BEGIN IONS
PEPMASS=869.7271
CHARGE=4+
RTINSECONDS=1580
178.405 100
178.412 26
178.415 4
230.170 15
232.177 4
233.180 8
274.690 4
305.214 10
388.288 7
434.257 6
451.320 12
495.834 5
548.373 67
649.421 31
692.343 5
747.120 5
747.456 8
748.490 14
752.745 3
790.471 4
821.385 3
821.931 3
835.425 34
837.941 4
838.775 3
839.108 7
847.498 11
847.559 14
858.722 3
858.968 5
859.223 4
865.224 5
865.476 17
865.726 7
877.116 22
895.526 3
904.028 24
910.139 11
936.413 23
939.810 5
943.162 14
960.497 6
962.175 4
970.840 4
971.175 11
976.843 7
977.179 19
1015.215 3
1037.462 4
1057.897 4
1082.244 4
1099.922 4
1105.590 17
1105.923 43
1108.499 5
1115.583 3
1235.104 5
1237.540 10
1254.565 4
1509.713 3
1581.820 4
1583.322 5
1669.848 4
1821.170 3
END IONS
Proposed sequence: (+304.21)-EEEEDTAEK(+304.21)PGK(+304.21)EEDVVTPK(+304.21)
Match confidence: 99%
Modifications: a TMTpro tag on the N-terminus, a TMTpro tag on K9, a TMTpro tag on K12 and a TMTpro tag on K20
Elemental formula: C126[13C]28H251N27[15N]8O53
Monoisotopic mass: 3474.8724 Da
Mass error: +2.0 ppm
Intensity explained: 56%
Bonds covered: 15 of 19
Source protein: Mediator of DNA damage checkpoint protein 1 (MDC1, Q14676)
Residues whose order the peaks leave open: P10-K12
Fragment matches: y2^2 (274.690), cleaved tag (305.214), b1 (434.257), y1 (451.320), y2 (548.373), y3 (649.421), b3 (692.343), y12^3 (747.120), y12^3 13C (747.456), y4 (748.490), b12^3 (752.745), b4 (821.385), b9^2 (835.425), b14^3 (838.775), b14^3 13C (839.108), y15^3 (847.498), y5 (847.559), precursor-H2O^4 (865.224), precursor-NH3^4 (865.476), precursor-NH3^4 13C (865.726), b15^3 (877.116), y11^2 (904.028), b16^3 (910.139), b5 (936.413), b17^3 (943.162), int PGK(+304.21)EED (960.497), b18^3 (976.843), b18^3 13C (977.179), b6 (1037.462), b7 (1108.499), b8 (1237.540), b9 (1669.848)

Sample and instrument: The sample was taken from Homo sapiens. Proteins were cut into peptides with trypsin. Instrument: Orbitrap Fusion Lumos, HCD.